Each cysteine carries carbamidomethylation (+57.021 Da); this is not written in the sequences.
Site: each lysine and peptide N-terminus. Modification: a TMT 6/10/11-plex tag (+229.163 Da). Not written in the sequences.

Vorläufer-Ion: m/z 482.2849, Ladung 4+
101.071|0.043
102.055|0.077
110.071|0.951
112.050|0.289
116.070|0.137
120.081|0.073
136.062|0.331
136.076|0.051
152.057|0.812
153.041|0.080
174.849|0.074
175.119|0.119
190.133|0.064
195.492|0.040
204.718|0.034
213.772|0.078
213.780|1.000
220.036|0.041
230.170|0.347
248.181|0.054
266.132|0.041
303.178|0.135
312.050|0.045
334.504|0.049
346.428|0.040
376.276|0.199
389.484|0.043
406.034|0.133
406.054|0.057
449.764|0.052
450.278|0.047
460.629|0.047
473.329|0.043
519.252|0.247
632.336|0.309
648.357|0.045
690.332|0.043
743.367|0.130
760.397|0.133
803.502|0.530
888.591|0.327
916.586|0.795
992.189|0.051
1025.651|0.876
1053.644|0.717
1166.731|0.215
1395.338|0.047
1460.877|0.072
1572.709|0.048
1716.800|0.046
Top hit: SKELHLQISEAGR, probability 99%
Modifications: only the fixed ones; Chemical formula: C78[13C]8H146N22[15N]2O25; Calculated mass: 1925.1100 Da; Precursor error: +0.3 ppm; Matched intensity: 58%; Cleavages seen: 8 of 12; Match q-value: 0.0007; Protein match: C2 domain-containing protein 2 (C2CD2, Q9Y426); Organism: Homo sapiens; Observed mass: 1925.110 Da; Residues the ladder does not order: S1-E3, S9-E10, A11-G12
Explained peaks:
mz,ion
101.071,immonium Q
102.055,immonium E
110.071,immonium H
175.119,y1
230.170,whole tag
303.178,y3
519.252,y5
632.336,y6
743.367,y7-NH3
760.397,y7
803.502,b3
888.591,a4
916.586,b4
1025.651,a5
1053.644,b5
1166.731,b6

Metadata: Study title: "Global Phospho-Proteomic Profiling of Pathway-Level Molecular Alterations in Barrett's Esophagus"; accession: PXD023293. Sample source (organism): Homo sapiens. Sample conditions: material: esophageal biopsy; multiplexed: Barrett's esophagus, paired adjacent normal and non-Barrett's control biopsies. Proteins were cut into peptides with trypsin. The instrument used was Q Exactive HF-X. Processing: isotope clusters collapsed and converted to charge 1; other peaks left as measured.